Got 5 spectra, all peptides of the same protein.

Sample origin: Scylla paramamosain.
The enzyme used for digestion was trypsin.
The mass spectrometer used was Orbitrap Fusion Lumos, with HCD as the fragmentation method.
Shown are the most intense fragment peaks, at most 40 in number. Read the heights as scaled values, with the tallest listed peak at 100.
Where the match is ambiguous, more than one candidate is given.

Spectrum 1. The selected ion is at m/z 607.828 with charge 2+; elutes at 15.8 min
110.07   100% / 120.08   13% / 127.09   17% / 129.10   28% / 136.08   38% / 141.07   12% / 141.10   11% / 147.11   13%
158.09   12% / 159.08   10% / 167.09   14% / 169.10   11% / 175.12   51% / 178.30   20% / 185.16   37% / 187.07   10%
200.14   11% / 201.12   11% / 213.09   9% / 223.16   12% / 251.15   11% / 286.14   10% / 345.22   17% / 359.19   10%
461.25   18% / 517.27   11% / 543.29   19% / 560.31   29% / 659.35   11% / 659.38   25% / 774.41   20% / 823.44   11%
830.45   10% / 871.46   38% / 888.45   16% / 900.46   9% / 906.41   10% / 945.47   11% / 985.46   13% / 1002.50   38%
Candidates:
* VINNDVVAQSR (0.99)
What each peak is:
m/z 158.09: y1-NH3
m/z 175.12: y1
m/z 185.16: a2
m/z 461.25: y4
m/z 543.29: y5-NH3
m/z 560.31: y5
m/z 659.38: y6
m/z 774.41: y7
m/z 888.45: y8
m/z 985.46: y9-NH3
m/z 1002.50: y9

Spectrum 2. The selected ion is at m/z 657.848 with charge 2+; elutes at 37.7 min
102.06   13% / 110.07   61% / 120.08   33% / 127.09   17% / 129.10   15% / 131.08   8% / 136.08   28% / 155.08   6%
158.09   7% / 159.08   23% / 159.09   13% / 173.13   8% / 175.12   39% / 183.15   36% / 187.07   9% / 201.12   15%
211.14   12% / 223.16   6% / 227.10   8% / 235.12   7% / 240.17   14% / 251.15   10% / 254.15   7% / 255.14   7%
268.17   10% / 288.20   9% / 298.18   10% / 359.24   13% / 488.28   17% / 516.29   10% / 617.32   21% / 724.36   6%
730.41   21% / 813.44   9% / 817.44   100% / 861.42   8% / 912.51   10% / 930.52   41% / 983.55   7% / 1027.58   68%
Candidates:
* TGEPLSLEEAIR (0.99)
What each peak is:
m/z 102.06: imm(E)
m/z 131.08: a2
m/z 158.09: y1-NH3
m/z 159.08: b2
m/z 173.13: internal LS-CO
m/z 175.12: y1
m/z 183.15: internal PL-CO
m/z 187.07: internal GE
m/z 201.12: internal LS
m/z 211.14: internal PL
m/z 227.10: internal EP
m/z 288.20: y2
m/z 298.18: internal PLS
m/z 359.24: y3
m/z 488.28: y4
m/z 617.32: y5
m/z 730.41: y6
m/z 817.44: y7
m/z 912.51: y8-H2O
m/z 930.52: y8
m/z 1027.58: y9

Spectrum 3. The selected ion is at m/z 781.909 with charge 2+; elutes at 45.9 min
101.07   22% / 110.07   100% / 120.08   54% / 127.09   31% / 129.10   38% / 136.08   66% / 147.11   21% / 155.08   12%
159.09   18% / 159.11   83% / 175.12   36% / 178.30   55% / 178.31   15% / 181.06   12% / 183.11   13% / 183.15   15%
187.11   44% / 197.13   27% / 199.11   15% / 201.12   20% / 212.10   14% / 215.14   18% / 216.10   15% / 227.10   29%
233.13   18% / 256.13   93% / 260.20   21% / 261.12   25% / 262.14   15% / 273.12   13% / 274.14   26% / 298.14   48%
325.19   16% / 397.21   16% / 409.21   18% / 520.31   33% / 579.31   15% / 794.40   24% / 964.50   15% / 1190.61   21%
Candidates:
* SVSVPEAVSQGLFDK (0.99)
What each peak is:
m/z 101.07: imm(Q)
m/z 120.08: imm(F)
m/z 129.10: y1-H2O
m/z 147.11: y1
m/z 159.11: a2
m/z 187.11: b2
m/z 256.13: b3-H2O
m/z 262.14: y2
m/z 273.12: internal SQG
m/z 274.14: b3
m/z 298.14: internal PEA
m/z 397.21: internal VPEA
m/z 409.21: y3
m/z 579.31: y5
m/z 794.40: y7
m/z 964.50: y9
m/z 1190.61: y11

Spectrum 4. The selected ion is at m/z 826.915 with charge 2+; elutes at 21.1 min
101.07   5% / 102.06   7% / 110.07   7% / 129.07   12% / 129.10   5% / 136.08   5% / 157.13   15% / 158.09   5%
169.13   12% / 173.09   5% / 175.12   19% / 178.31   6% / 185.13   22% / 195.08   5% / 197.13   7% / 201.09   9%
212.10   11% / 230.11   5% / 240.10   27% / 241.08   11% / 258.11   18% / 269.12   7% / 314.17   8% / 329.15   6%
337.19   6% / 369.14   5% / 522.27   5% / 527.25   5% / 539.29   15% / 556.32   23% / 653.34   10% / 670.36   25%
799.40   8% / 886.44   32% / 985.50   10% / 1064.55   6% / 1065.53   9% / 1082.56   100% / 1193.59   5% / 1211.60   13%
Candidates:
* LAEQEPVSENPNGLR (0.99)
What each peak is:
m/z 101.07: imm(Q)
m/z 102.06: imm(E)
m/z 157.13: a2
m/z 158.09: y1-NH3
m/z 169.13: internal PV-CO
m/z 173.09: internal AE-CO
m/z 175.12: y1
m/z 185.13: b2
m/z 197.13: internal PV
m/z 201.09: internal AE
m/z 212.10: internal NP
m/z 230.11: internal EQ-CO
m/z 240.10: internal EQ-H2O
m/z 258.11: internal EQ
m/z 269.12: internal PNG
m/z 314.17: b3
m/z 329.15: internal AEQ
m/z 527.25: internal PVSEN
m/z 539.29: y5-NH3
m/z 556.32: y5
m/z 653.34: y6-NH3
m/z 670.36: y6
m/z 799.40: y7
m/z 886.44: y8
m/z 985.50: y9
m/z 1064.55: y10-H2O
m/z 1065.53: y10-NH3
m/z 1082.56: y10
m/z 1193.59: y11-H2O
m/z 1211.60: y11

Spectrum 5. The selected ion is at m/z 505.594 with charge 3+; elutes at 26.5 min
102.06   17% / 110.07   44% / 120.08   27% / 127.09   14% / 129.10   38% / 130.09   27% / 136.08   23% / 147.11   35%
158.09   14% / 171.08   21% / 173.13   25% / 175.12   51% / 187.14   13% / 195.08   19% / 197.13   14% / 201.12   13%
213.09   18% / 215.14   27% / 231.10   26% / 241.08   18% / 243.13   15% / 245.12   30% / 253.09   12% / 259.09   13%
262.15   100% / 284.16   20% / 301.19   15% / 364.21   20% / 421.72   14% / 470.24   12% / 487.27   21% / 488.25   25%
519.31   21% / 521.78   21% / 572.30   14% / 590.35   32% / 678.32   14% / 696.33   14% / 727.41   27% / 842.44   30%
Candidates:
* EELTSLDHAATSLK (0.99)
What each peak is:
m/z 102.06: a1
m/z 110.07: imm(H)
m/z 129.10: y1-H2O
m/z 130.09: y1-NH3
m/z 147.11: y1
m/z 231.10: a2
m/z 241.08: b2-H2O
m/z 259.09: b2
m/z 364.21: y7++
m/z 421.72: y8++
m/z 519.31: y5
m/z 521.78: y10++
m/z 572.30: y11++
m/z 590.35: y6
m/z 727.41: y7
m/z 842.44: y8

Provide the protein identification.
Microtubule-actin cross-linking factor 1 (O3P69_011965, A0AAW0SK90).